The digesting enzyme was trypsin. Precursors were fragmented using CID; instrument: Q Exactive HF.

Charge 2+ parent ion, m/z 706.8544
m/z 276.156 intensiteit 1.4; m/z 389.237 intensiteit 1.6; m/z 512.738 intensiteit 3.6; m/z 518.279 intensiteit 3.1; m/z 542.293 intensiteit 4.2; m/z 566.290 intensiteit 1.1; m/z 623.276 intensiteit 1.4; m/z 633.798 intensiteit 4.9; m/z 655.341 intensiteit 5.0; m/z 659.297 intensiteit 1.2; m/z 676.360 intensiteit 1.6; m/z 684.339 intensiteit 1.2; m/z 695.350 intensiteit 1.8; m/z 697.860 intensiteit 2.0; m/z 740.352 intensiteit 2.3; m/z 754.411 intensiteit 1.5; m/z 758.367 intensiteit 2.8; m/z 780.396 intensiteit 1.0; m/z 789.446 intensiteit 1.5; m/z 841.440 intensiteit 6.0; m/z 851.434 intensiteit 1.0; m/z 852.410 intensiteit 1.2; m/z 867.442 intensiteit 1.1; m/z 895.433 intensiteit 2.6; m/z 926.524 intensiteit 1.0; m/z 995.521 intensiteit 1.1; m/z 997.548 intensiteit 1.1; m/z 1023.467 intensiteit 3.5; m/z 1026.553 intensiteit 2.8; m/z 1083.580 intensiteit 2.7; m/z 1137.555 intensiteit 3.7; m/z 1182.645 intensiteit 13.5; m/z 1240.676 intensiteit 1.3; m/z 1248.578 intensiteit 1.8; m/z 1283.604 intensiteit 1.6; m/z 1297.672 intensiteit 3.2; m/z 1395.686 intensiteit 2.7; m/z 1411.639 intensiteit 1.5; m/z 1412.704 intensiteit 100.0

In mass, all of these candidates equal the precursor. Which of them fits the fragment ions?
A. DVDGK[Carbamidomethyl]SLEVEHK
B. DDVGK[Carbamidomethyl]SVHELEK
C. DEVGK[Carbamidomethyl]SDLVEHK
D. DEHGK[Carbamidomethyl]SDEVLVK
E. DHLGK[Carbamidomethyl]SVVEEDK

B, peptide DDVGK[Carbamidomethyl]SVHELEK. Tally of matched b and y ions: 8 for A, 17 for B, 2 for C, 3 for D and 3 for E.

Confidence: 0.90
Interpreted peaks: y2 (276.156); y3 (389.237); b9 2+ (512.738); y4 (518.279); y9 2+ (542.293); b11 2+ (633.798); y5 (655.341); b6 (659.297); b7-H2O (740.352); y6 (754.411); b7 (758.367); y7 (841.440); b8 (895.433); y8 (1026.553); y9 (1083.580); b10 (1137.555); y10 (1182.645); b11-H2O (1248.578); y11 (1297.672); prec (1412.704)